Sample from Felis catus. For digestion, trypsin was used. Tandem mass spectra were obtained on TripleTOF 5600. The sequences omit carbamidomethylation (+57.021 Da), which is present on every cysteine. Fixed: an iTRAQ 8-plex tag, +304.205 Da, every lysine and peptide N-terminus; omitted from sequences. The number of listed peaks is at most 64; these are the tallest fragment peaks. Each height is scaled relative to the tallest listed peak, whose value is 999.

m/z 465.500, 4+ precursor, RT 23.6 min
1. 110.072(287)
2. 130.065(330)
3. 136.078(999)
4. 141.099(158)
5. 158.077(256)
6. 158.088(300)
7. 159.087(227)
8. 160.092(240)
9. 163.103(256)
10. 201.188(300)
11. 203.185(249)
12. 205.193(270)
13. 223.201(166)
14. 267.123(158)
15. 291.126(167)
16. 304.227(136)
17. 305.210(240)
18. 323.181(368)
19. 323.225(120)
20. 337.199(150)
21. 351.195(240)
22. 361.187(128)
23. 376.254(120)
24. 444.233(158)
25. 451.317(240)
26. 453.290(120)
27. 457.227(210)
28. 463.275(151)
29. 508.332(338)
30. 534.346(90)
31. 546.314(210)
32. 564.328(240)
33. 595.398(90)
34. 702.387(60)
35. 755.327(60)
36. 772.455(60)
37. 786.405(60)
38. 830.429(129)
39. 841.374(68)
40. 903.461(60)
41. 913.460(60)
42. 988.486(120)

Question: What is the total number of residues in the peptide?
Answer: The peptide has 11 residues.

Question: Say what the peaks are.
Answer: y1 at 451.317, y2 at 508.332, b1 at 376.254, b2 at 463.275, b3 at 564.328, b4(2+) at 351.195, b5 at 830.429, b3-H2O at 546.314, b6-H2O at 913.460, imm. H at 110.072, imm. Y at 136.078, intact tag at 305.210

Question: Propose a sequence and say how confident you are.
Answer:
1. ASTHETWAYGK | very strong